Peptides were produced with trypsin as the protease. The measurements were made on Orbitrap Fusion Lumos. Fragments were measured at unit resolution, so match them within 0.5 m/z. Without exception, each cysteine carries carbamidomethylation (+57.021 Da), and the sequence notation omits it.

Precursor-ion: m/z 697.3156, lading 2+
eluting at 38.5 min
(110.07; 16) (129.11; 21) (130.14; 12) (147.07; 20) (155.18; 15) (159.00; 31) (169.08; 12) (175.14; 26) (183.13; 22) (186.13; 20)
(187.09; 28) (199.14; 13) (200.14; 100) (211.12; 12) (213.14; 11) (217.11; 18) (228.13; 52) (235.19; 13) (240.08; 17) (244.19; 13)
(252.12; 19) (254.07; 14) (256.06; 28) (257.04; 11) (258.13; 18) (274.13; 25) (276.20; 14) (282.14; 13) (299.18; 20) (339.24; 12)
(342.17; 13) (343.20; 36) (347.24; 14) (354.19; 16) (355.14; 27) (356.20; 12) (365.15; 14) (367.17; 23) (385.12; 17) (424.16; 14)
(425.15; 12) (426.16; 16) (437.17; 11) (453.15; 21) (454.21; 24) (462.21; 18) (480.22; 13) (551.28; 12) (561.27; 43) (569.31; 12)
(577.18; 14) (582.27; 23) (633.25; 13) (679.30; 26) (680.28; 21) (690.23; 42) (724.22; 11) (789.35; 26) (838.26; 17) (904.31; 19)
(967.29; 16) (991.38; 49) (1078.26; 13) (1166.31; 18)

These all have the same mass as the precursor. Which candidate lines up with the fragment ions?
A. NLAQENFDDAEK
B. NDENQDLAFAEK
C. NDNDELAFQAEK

The answer is A. Matched b and y fragment ions: 11 for A, 4 for B and 3 for C.

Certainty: 0.99
Identified fragments:
- 129.11: y1-H2O
- 147.07: y1
- 200.14: a2
- 211.12: b2-NH3
- 228.13: b2
- 258.13: y2-H2O
- 276.20: y2
- 282.14: b3-NH3
- 299.18: b3
- 347.24: y3
- 462.21: y4
- 577.18: y5
- 724.22: y6
- 838.26: y7
- 967.29: y8
- 1166.31: y10